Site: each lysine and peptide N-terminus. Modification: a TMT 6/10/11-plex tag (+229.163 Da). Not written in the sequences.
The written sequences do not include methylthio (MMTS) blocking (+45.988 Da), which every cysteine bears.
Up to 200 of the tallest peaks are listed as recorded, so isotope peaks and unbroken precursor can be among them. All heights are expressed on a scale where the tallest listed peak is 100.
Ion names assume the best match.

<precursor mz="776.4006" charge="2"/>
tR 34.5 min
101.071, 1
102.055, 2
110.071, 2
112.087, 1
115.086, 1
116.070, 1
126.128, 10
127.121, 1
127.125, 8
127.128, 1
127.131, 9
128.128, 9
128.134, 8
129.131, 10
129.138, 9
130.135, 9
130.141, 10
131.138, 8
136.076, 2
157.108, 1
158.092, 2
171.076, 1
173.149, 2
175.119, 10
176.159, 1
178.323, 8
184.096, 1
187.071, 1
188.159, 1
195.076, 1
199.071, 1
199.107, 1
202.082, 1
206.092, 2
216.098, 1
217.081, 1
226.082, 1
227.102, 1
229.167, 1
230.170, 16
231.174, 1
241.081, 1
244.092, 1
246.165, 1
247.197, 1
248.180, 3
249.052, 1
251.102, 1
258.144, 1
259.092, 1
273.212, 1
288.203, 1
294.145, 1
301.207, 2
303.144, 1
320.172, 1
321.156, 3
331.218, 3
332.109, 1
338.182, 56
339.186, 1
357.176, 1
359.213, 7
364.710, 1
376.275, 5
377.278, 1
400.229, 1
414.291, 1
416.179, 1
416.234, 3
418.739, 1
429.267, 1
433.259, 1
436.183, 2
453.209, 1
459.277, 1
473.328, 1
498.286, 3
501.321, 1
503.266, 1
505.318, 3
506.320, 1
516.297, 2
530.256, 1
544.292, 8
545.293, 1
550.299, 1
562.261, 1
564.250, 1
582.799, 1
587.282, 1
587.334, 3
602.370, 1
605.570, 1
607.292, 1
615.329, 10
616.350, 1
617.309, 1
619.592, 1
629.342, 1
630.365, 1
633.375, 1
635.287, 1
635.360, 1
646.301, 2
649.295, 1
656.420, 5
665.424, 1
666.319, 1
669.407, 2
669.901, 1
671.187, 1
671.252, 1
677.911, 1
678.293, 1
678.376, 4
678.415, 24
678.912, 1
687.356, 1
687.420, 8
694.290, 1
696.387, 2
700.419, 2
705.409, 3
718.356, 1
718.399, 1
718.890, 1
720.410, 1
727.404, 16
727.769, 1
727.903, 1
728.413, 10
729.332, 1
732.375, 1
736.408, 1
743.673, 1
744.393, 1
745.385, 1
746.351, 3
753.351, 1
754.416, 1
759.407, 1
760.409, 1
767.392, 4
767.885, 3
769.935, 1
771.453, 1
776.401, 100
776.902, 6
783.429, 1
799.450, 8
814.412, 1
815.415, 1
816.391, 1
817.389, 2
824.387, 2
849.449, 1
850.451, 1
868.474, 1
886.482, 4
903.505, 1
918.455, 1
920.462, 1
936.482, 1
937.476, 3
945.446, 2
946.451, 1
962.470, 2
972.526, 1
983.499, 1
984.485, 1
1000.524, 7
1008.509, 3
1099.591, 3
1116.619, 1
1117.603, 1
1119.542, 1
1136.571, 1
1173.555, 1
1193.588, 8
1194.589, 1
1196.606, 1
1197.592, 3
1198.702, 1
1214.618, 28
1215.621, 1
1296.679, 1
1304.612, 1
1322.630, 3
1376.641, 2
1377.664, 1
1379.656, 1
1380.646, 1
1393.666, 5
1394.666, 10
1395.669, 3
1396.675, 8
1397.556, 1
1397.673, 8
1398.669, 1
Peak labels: 101.071 is Imm-Q | 102.055 is Imm-E | 112.087 is Imm-R-NH3 | 126.128 is reporter ion | 127.121 is reporter ion | 127.125 is reporter ion | 127.128 is reporter ion | 127.131 is reporter ion | 128.128 is reporter ion | 128.134 is reporter ion | 129.131 is reporter ion | 129.138 is reporter ion | 130.135 is reporter ion | 130.141 is reporter ion | 131.138 is reporter ion | 136.076 is Imm-Y | 157.108 is y1-H2O | 158.092 is y1-NH3 | 175.119 is y1 | 202.082 is int(SN) | 230.170 is tag ion | 231.174 is tag ion isotope | 320.172 is y2-H2O | 321.156 is y2-NH3 | 331.218 is a1 | 338.182 is y2 | 339.186 is y2 isotope | 359.213 is b1 | 416.179 is int(SNVD) | 416.234 is b2 | 436.183 is y3-NH3 | 453.209 is y3 | 516.297 is a3 | 544.292 is b3 | 545.293 is b3 isotope | 587.334 is a4 | 615.329 is b4 | 649.295 is y5-NH3 | 666.319 is y5 | 753.351 is y6 | 767.392 is precursor-H2O(2+) | 771.453 is a6 | 776.401 is precursor(2+) | 776.902 is precursor(2+) isotope | 799.450 is b6 | 824.387 is y7 | 868.474 is b7-H2O | 886.482 is b7 | 937.476 is y8 | 972.526 is a8 | 983.499 is b8-NH3 | 1000.524 is b8 | 1008.509 is y9 | 1099.591 is b9 | 1119.542 is y10-NH3 | 1136.571 is y10 | 1193.588 is y11 | 1194.589 is y11 isotope | 1196.606 is b10-H2O | 1197.592 is b10-NH3 | 1214.618 is b10 | 1215.621 is b10 isotope
Matches:
  EGQALASNVDYR | 0.99
Molecular formula: C63[13C]4H107N18[15N]O23
Error: -1.6 ppm
Intensity explained: 63%
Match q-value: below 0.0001
Residues the ladder does not order: none

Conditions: Organism: Mus musculus. Conditions of this sample: strain: C57BL/6J; material: quadriceps muscle; extract: TiO2 phosphopeptide enrichment (acetyl-lysine flow-through); sex: female; mixed groups: young, aged, aged + Corylin, pooled reference. Digest: trypsin. Tandem mass spectra were obtained on Orbitrap Fusion Lumos.